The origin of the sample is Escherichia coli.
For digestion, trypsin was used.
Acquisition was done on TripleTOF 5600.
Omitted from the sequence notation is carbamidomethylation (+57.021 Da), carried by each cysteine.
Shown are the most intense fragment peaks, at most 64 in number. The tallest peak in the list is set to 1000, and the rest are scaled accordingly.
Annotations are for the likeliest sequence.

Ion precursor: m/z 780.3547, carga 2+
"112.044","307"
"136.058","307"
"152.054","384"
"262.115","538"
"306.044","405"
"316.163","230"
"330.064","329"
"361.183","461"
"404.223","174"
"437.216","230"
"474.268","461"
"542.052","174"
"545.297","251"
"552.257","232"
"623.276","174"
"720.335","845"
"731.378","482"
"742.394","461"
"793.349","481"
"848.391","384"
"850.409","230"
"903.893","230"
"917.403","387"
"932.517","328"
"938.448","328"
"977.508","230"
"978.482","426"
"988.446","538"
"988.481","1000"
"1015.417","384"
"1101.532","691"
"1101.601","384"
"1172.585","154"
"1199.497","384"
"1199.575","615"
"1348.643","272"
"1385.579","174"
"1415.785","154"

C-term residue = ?
Arginine [R].

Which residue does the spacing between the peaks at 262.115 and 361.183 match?
A residue mass of 99.068, that of valine (V), matches the observed gap of 99.068.

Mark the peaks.
262.12  b2
361.18  b3
437.22  y3
474.27  b4
623.28  y5
720.34  y6
742.39  b7-H3PO4
848.39  y7
917.40  y8-H3PO4
988.45  y9-H3PO4
1101.53  y10-H3PO4
1172.59  b11-H3PO4
1199.50  y10
1385.58  b12

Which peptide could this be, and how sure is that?
FNVLAS[Phospho]QPADFDR (prob. 99%)